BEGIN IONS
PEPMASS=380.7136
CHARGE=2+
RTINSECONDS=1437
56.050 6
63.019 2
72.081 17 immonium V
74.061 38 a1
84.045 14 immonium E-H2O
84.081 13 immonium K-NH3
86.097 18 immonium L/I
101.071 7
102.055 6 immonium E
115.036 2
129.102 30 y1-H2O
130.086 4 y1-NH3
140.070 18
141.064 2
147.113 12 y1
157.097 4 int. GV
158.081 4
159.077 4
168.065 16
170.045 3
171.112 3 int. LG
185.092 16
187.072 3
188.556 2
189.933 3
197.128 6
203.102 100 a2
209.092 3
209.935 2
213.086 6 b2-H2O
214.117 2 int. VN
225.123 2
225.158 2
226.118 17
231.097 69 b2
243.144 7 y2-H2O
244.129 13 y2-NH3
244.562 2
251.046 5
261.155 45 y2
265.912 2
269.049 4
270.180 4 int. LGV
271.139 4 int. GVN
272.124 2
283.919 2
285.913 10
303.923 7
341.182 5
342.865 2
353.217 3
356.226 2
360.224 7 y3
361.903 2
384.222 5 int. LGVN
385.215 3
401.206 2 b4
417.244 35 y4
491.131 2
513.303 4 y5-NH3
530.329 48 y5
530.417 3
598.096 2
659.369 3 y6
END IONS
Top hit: TELGVNK
Posterior probability: 99%
PTMs: none | Chemical formula: C32H57N9O12 | Monoisotopic mass: 759.4127 Da | Precursor mass error: -0.0 ppm | Cleavages seen: 6 of 6 | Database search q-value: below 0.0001 | Protein match: Isocitrate dehydrogenase [NADP] (BATR1942_12350, A0ABM5M049) | Location: 172-178 | Organism: Bacillus atrophaeus | Neutral mass: 759.413 Da

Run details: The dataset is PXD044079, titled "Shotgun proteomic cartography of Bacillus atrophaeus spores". The specimen is from Bacillus atrophaeus ATCC 9372. The sample: strain: ATCC 9372; material: spores; extract: SDS-PAGE single band, trypsin digest. The protease used was trypsin. Which instrument? Q Exactive HF.